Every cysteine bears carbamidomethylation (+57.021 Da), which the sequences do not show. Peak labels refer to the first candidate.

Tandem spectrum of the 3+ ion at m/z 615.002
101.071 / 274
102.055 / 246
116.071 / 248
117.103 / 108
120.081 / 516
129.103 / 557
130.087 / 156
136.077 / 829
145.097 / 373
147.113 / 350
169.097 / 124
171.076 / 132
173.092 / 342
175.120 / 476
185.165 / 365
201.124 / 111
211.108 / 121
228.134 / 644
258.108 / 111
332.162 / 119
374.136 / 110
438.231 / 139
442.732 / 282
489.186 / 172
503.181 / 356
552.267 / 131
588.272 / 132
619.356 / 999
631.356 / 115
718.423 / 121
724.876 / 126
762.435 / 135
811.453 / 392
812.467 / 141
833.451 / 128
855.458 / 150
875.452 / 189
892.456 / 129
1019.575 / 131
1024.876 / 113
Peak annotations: y1+ +K = 147.113 | y7+ = 875.452 | y7++ = 438.231 | b2+ +TA = 173.092 | b9+ = 855.458 | y1-H2O+ = 129.103 | y1-NH3+ = 130.087 | y7-CH4SO+ = 811.453 | a2+ = 145.097 | Q immonium = 101.071 | E immonium = 102.055
Candidate: TALAAEQLGIPM[+15.9949]EELLK
Confidence: 0.90
Not ruled out: none found
Modifications: oxidation on M12; Molecular formula: C81H139N19O27S; Bonds covered: 4 of 16; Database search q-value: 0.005; Neutral mass: 1841.984 Da

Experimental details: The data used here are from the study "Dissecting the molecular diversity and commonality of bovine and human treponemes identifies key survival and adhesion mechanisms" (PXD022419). Sample details: organism: Treponema sp. T19; material: cell pellet. Protease: trypsin. Instrument of acquisition: Q Exactive.